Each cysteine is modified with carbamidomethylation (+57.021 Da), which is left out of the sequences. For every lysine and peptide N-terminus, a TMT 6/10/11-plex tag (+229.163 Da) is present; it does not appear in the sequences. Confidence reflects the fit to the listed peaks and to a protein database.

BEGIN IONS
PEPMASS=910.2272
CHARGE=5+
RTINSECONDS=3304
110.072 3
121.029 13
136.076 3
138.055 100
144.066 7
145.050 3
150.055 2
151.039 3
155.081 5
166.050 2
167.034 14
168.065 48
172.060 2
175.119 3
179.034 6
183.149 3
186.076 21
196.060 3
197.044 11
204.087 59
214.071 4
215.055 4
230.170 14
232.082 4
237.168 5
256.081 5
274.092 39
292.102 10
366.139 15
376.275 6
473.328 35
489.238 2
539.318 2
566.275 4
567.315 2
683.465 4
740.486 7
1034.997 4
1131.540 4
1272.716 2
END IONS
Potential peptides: unidentified
Observed mass: 4546.100 Da

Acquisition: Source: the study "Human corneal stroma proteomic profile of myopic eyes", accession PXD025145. The sample was taken from Homo sapiens. Experimental condition: run type: fraction series; material: corneal stroma tissue (surgical lenticule); clinical group: myopia; tmt channels: low myopia (3 pools) and high myopia (3 pools); fraction: fraction 8. Cleaved with trypsin. Recorded with HCD fragmentation (instrument: Q Exactive).